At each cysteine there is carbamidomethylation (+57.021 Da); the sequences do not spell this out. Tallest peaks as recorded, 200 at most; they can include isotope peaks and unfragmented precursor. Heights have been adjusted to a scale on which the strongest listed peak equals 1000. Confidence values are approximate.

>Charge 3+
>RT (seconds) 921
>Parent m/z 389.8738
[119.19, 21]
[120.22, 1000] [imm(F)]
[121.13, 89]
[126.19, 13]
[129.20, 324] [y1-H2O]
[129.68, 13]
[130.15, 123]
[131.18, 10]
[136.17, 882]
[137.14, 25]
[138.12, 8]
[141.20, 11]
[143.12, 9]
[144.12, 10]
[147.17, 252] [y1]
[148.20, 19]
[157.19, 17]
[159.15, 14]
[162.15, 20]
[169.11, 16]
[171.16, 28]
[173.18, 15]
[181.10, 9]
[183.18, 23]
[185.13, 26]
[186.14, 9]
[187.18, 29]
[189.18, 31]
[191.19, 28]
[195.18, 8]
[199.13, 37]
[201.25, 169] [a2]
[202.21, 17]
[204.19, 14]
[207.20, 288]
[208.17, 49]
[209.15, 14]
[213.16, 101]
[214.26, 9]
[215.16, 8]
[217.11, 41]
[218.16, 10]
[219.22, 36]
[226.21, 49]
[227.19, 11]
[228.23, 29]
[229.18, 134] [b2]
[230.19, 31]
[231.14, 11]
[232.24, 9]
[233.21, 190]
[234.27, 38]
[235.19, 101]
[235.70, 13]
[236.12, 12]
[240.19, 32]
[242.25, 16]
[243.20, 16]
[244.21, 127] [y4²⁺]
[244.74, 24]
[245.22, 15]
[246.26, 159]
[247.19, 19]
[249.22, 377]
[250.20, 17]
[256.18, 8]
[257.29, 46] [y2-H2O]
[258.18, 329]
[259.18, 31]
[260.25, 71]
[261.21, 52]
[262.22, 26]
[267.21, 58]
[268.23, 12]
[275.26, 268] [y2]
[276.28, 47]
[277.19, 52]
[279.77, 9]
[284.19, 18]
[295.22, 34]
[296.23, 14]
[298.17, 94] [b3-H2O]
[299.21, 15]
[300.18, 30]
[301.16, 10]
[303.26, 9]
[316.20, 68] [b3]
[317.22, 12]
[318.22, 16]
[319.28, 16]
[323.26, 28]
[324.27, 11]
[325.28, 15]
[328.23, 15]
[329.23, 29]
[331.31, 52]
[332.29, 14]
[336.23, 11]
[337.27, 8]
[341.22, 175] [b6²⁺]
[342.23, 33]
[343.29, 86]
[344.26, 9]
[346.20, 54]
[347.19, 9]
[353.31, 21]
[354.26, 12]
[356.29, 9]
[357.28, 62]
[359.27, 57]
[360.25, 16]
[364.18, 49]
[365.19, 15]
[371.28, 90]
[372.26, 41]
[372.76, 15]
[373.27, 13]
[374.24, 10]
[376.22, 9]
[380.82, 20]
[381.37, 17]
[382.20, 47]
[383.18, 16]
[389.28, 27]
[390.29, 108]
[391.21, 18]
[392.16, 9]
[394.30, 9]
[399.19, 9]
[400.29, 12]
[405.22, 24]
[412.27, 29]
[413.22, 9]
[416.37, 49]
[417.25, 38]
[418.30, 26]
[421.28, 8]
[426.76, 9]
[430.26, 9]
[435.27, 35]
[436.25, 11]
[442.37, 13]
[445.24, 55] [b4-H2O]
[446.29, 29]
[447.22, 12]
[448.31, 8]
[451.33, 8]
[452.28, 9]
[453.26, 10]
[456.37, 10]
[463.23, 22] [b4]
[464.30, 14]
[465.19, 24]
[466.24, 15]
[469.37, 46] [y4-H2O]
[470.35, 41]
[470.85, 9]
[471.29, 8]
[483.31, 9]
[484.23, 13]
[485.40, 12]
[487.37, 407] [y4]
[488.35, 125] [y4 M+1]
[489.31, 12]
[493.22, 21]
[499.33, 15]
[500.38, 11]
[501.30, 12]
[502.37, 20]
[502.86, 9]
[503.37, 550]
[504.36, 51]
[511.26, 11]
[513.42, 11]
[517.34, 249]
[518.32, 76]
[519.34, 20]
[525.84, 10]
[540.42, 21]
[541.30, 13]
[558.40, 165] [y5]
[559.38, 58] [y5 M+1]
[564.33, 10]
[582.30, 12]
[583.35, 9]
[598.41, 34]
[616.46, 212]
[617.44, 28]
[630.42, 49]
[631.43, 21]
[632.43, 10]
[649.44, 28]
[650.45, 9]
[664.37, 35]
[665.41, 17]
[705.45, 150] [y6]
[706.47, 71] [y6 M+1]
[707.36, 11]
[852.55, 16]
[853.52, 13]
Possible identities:
- VESFFAPDKK - 99%
Mods: none | Theoretical neutral mass: 1166.5972 Da | Error: +2.0 ppm | Intensity explained: 34% | Bonds covered: 7 of 9 | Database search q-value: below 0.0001 | Protein match: Oxidoreductase FAD/NAD(P)-binding domain protein (Nmar_0267, A9A335) | Location: 209-218 | Species: Nitrosopumilus maritimus | Neutral mass: 1166.600 Da | Stretches of unproven order: V1-E2, P7-D8

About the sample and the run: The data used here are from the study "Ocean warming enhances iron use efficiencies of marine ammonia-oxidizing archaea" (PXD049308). Organism of origin: Nitrosopumilus maritimus SCM1. The study asks how growth temperature and iron availability interact to shape iron requirements and iron use efficiency in the marine ammonia-oxidizing archaeon Nitrosopumilus maritimus SCM1. Cultures were grown at 23, 27 and 32 °C under low-iron (250 nM) and high-iron (1.25 µM) conditions, and whole-cell proteomes were compared. Experimental condition: strain: SCM1; material: whole cells; medium: trace metal clean medium with 1 mM ammonia. Digestion was done with trypsin. Source instrument: Orbitrap Fusion. Fragment tolerance: 0.5 m/z.